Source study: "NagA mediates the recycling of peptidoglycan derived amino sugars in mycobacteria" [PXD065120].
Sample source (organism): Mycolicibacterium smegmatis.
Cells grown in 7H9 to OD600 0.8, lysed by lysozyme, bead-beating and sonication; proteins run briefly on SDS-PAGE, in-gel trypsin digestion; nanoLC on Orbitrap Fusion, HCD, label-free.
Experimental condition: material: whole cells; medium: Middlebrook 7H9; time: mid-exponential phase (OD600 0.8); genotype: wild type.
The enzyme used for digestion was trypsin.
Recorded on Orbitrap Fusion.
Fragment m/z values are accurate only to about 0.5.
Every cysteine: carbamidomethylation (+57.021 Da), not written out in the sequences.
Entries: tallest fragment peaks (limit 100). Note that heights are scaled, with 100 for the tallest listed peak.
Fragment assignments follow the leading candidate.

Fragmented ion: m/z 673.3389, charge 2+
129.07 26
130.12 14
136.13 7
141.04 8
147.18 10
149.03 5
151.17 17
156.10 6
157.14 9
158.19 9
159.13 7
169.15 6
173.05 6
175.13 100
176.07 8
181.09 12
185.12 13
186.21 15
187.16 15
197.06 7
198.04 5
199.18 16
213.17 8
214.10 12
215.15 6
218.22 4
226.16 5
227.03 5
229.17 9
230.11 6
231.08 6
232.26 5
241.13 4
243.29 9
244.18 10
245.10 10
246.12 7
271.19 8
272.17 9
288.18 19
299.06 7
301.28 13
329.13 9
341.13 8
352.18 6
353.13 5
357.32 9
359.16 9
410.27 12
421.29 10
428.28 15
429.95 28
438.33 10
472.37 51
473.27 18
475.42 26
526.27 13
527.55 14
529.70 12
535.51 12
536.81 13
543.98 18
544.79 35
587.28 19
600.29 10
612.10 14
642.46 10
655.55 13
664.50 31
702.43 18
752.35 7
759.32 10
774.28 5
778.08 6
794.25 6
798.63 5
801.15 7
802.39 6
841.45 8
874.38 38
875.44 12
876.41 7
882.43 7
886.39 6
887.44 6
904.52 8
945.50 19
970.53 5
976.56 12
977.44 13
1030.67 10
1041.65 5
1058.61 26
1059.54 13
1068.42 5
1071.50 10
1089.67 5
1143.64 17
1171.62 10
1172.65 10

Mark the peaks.
  175.13 y1 +R
  288.18 y2 +I
  472.37 y4 +AL
  587.28 y5 +D
  702.43 y6 +D
  429.95 y7^2 +R
  544.79 y9^2 +TE
  129.07 b2 +AG
  359.16 b4 +ET
  759.32 b7 +ERD
  874.38 b8 +D
  945.50 b9 +A
  1058.61 b10 +L
  1171.62 b11 +I
  157.14 y1-H2O
  271.19 y2-NH3
  841.45 y7-NH3
  970.53 y8-NH3
  241.13 b3-NH3
  341.13 b4-H2O
  664.50 prec-H2O^2
  473.27 y4 M+1
  875.44 b8 M+1
  1059.54 b10 M+1

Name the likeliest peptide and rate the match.
#1 AGETERDDALIR (99%)